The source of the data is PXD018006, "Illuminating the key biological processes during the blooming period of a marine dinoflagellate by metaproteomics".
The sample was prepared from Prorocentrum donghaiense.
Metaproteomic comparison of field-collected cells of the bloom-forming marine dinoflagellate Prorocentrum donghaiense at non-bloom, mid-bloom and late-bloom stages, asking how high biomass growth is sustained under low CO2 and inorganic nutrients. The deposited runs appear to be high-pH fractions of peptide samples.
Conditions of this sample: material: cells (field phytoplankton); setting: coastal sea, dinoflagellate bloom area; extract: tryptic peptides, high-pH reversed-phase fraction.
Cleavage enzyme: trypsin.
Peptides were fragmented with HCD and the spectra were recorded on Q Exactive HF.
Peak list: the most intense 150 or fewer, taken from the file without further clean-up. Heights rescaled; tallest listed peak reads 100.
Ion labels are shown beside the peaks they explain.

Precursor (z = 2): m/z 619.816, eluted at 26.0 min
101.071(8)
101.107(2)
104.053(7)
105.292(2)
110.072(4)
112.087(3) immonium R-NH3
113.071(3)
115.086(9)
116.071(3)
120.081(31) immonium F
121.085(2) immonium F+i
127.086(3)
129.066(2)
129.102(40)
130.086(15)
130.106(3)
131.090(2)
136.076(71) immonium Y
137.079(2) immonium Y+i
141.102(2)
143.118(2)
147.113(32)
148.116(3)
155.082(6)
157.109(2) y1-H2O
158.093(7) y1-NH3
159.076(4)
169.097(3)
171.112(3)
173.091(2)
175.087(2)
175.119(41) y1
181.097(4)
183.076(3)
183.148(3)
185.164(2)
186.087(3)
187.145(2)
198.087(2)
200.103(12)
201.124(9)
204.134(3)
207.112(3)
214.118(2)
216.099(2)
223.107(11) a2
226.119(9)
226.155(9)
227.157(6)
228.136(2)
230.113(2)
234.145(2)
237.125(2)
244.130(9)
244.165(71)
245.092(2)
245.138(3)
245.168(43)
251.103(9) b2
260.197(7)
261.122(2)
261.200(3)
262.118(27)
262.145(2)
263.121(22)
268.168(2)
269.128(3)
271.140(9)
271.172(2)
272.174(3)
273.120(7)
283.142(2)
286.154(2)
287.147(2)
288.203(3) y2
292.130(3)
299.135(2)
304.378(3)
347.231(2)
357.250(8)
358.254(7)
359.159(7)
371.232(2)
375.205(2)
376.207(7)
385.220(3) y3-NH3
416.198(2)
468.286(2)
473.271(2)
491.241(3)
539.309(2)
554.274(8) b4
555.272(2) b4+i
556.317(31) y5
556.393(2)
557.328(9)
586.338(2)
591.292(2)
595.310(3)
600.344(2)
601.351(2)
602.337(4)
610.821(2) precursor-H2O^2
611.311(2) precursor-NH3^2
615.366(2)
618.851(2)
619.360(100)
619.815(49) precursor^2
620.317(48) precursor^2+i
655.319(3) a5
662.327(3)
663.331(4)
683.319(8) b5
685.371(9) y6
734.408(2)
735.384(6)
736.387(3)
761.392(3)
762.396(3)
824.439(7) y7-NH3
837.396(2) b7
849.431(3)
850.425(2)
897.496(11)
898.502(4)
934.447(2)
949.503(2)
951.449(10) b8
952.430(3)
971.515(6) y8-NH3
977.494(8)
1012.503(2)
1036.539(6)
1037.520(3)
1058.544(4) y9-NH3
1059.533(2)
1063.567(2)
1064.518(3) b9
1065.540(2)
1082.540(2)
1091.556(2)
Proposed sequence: YSFREPGNLR
Reliability: 98%
Modified residues: none
Calculated monoisotopic mass: 1237.6204 Da
Explained intensity: 34%
Bonds covered: 6 of 9
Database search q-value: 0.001
Protein match: ABM domain-containing protein (PCOR1329_LOCUS59723, A0ABN9VNT2)
Location: 124-133
Neutral mass: 1237.617 Da